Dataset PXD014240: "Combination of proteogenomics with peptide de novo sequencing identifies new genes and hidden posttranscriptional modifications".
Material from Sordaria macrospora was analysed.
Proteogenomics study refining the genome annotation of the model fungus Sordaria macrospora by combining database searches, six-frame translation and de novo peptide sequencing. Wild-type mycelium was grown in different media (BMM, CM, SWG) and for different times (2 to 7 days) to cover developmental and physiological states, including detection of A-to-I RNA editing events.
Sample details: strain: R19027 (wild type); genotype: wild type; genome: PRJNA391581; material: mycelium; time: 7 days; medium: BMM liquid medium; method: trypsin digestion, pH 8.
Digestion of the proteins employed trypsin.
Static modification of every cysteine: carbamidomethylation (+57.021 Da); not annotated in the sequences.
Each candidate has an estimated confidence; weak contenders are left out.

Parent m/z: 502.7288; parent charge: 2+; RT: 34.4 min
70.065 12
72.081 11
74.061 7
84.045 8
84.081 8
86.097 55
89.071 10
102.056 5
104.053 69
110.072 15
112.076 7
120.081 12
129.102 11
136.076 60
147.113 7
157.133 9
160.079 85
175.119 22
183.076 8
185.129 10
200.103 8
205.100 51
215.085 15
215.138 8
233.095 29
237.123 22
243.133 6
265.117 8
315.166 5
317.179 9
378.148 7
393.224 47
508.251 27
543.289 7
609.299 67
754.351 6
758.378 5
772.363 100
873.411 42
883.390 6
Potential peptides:
  MTYTDFAR: 99%
Formula: C44H65N11O14S
Calculated monoisotopic mass: 1003.4433 Da
Precursor error: -0.3 ppm
Share of listed intensity explained: 65%
Taxon: Sordaria macrospora
Residues whose order the peaks leave open: F6-A7
Marked peaks:
- 175.12: y1 +R
- 393.22: y3 +FA
- 508.25: y4 +D
- 609.30: y5 +T
- 772.36: y6 +Y
- 873.41: y7 +T
- 233.10: b2 +MT
- 754.35: y6-H2O
- 215.09: b2-H2O
- 378.15: b3-H2O
- 205.10: a2
- 237.12: internal TY-CO
- 265.12: internal TY
- 74.06: imm(T)
- 104.05: imm(M)
- 120.08: imm(F)
- 136.08: imm(Y)